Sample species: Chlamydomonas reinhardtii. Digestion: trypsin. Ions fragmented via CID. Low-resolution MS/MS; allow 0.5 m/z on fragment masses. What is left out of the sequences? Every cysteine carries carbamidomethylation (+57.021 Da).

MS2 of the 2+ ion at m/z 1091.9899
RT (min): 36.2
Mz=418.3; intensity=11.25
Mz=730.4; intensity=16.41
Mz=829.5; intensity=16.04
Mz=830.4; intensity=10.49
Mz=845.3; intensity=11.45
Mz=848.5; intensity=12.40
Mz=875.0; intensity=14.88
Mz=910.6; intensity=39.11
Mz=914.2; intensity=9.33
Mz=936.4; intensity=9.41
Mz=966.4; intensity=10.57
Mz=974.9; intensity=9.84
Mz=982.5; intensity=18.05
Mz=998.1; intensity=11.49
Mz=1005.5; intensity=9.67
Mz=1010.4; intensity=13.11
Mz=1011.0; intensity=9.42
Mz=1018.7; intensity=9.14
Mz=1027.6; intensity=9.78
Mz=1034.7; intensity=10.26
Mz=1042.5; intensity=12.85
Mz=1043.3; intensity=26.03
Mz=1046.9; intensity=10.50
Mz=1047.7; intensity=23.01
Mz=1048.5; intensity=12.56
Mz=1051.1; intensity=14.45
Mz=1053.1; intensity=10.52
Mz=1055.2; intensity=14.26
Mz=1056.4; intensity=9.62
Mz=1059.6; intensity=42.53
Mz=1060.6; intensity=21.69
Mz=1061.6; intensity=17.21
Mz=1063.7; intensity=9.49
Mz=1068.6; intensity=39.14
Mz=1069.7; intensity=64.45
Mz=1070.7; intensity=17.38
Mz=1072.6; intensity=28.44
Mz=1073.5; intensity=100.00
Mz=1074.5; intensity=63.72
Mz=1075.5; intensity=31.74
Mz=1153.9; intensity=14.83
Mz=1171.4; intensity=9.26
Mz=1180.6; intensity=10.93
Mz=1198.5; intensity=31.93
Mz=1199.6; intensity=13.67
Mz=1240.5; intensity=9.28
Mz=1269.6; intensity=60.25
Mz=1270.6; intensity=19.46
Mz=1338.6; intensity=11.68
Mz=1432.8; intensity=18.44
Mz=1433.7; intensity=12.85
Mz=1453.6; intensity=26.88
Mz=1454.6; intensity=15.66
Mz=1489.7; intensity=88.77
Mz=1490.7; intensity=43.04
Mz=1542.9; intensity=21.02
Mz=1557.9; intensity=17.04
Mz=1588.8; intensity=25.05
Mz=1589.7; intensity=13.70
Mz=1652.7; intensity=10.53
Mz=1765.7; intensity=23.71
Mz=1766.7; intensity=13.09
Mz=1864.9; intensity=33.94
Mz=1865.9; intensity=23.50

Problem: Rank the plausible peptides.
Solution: YAEACVGYAESHDQALVGDK
Reliability: very strong, 99%

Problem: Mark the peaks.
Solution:
418.3 → y4
730.4 → y7
845.3 → y8
910.6 → y17++
974.9 → y18++
982.5 → y9
1069.7 → y10
1070.7 → y10 M+1
1180.6 → y11-H2O
1198.5 → y11
1199.6 → y11 M+1
1269.6 → y12
1270.6 → y12 M+1
1338.6 → b12
1432.8 → y13
1433.7 → y13 M+1
1453.6 → b13
1454.6 → b13 M+1
1489.7 → y14
1490.7 → y14 M+1
1588.8 → y15
1589.7 → y15 M+1
1652.7 → b15
1765.7 → b16
1766.7 → b16 M+1
1864.9 → b17
1865.9 → b17 M+1

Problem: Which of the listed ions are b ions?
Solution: b12, b13, b15, b16 and b17.